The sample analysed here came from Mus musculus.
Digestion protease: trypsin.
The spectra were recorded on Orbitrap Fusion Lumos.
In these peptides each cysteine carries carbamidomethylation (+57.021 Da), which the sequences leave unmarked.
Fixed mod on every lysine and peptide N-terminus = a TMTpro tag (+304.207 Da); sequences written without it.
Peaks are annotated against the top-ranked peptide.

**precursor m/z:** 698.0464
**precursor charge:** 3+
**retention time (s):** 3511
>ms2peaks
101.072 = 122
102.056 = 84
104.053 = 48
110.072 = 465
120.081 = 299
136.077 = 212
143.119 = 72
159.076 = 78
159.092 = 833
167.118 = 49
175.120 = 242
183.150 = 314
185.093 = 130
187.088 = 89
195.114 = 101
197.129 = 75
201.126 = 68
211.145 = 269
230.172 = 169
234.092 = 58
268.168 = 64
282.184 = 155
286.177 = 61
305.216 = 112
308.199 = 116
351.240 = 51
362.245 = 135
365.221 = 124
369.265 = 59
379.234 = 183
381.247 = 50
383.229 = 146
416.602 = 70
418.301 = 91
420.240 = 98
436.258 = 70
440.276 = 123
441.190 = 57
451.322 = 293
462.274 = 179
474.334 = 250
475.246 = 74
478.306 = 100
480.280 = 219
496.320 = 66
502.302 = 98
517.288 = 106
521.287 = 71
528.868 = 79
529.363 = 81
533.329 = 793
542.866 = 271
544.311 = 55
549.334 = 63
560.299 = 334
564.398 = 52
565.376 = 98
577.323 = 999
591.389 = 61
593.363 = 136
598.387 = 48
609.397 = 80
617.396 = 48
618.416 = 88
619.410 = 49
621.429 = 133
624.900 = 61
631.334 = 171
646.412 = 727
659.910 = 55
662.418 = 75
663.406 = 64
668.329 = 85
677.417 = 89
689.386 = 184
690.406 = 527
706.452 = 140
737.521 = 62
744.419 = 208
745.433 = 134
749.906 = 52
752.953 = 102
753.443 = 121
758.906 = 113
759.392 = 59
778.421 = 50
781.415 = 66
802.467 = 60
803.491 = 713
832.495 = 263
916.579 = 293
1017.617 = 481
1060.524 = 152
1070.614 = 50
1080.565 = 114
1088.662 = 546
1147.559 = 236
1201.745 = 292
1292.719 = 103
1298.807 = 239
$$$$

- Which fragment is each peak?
  175.12: y1 +R, 475.25: y3 +WN, 631.33: y5 +GV, 744.42: y6 +L, 1060.52: y10, 1147.56: y11 +S, 418.30: b1 +L, 533.33: b2 +D, 646.41: b3 +I, 832.50: b4 +W, 618.42: a3, 159.09: immonium W, 305.22: cleaved tag

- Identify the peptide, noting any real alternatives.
  LDIWLSGGSDLGVWNR [0.99]

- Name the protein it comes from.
  WD repeat-containing protein 41 (Wdr41, Q3UDP0), residues 145 to 160.